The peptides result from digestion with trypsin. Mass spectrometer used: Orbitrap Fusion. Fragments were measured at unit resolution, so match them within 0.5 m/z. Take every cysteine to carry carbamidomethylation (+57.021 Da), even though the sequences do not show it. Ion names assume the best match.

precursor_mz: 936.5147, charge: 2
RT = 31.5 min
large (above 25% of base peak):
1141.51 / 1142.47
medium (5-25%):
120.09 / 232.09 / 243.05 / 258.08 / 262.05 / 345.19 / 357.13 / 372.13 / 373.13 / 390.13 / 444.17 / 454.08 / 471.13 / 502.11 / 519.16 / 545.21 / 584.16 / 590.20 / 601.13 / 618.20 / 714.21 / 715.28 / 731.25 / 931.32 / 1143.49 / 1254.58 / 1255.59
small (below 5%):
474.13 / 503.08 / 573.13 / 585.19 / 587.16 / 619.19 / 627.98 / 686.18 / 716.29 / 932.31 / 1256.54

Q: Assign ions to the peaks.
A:
232.09,y(2)
345.19,y(3)
444.17,y(4)
545.21,y(5)
715.28,y(7)
931.32,y(9)
1141.51,y(11)
1254.58,y(12)
627.98,y(12)++
262.05,b(2)
390.13,b(3)
519.16,b(4)
618.20,b(5)
731.25,b(6)
372.13,b(3)-H2O
502.11,b(4)-NH3
601.13,b(5)-NH3
714.21,b(6)-NH3
590.20,a(5)
619.19,b(5) isotope
716.29,y(7) isotope
932.31,y(9) isotope
1142.47,y(11) isotope
1255.59,y(12) isotope

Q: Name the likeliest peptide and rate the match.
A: FNQEVLPITDAVTVIGR
Reliability: very strong
Competing matches: n/a

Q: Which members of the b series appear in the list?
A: b2, b3, b4, b5 and b6.